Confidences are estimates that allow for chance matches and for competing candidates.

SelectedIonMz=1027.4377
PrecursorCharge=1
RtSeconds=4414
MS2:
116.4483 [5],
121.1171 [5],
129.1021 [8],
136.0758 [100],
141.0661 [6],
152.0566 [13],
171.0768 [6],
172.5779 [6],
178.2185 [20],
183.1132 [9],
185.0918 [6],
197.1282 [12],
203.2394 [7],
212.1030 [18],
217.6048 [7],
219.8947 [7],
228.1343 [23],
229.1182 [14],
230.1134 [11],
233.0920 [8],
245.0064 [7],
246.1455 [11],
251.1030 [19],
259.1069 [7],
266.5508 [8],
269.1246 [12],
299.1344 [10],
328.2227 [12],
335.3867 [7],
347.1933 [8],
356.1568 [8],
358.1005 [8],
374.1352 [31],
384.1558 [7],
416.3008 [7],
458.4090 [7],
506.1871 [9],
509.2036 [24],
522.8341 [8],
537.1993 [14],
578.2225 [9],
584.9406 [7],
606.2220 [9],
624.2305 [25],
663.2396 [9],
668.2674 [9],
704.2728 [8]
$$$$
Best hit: (-17.03)-QFDYSGTQV 0.99
Molecular formula: C46H62N10O17
Error: +1.0 ppm
Intensity explained: 44%
Bond coverage: 6 of 8
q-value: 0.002
From protein: Pumilio homolog 1 (PUM1, Q14671)
Residues: 359-367
Species: Homo sapiens
Order not shown by the fragments: Q1-F2, Q8-V9
Explained peaks: Imm-Y at 136.0758, b3 at 374.1352, b5 at 624.2305, a4 at 509.2036, y2-H2O at 228.1343, b4 at 537.1993, y2 at 246.1455, b5-H2O at 606.2220, b6-H2O at 663.2396, y3 at 347.1933, b2 at 259.1069

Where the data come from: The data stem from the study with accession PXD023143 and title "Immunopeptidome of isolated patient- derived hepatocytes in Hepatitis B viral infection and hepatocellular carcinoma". The biological source of the sample is Homo sapiens. Sample conditions: extract: HLA-I bound peptides (immunoprecipitation). Prep note: protease digestion skipped. MS/MS on Orbitrap Fusion Lumos, fragmentation by HCD.